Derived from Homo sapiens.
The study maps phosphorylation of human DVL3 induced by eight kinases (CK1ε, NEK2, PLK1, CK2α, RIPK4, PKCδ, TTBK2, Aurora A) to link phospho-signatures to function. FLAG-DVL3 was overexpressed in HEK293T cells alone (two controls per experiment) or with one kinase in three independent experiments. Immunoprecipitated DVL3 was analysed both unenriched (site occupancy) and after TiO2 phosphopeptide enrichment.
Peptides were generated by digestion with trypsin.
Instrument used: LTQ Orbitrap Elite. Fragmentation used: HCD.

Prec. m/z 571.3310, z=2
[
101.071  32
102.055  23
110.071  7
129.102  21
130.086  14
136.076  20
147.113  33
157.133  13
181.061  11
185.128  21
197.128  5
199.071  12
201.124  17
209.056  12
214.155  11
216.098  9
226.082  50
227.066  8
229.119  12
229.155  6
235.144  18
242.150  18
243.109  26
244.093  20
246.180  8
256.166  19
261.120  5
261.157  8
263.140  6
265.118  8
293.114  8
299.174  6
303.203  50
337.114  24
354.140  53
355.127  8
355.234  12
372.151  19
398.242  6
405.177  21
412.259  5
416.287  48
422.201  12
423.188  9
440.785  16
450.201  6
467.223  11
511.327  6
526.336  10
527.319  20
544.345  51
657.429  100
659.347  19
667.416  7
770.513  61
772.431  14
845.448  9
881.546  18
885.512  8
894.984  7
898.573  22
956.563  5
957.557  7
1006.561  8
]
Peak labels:
147.113	y1
246.180	y2
303.203	y3
416.287	y4
544.345	y5
657.429	y6
770.513	y7
898.573	y8
244.093	b2
372.151	b3
129.102	y1-H2O
130.086	y1-NH3
229.155	y2-NH3
527.319	y5-NH3
881.546	y8-NH3
226.082	b2-H2O
227.066	b2-NH3
354.140	b3-H2O
355.127	b3-NH3
467.223	b4-H2O
102.055	a1
216.098	a2
214.155	internal QL-CO
242.150	internal QL
243.109	internal NQ
299.174	internal QIG
355.234	internal QLL
398.242	internal QIGV
101.071	Imm-Q
Likeliest peptide: ENQLLQIGVK (confidence 0.99)
Calculated monoisotopic mass: 1140.6503 Da | Error: -2.5 ppm | Matched intensity: 66% | Bond coverage: 8 of 9 | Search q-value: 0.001 | Measured neutral mass: 1140.647 Da | Termini: one end was not made by the enzyme | Residues whose order the peaks leave open: E1-N2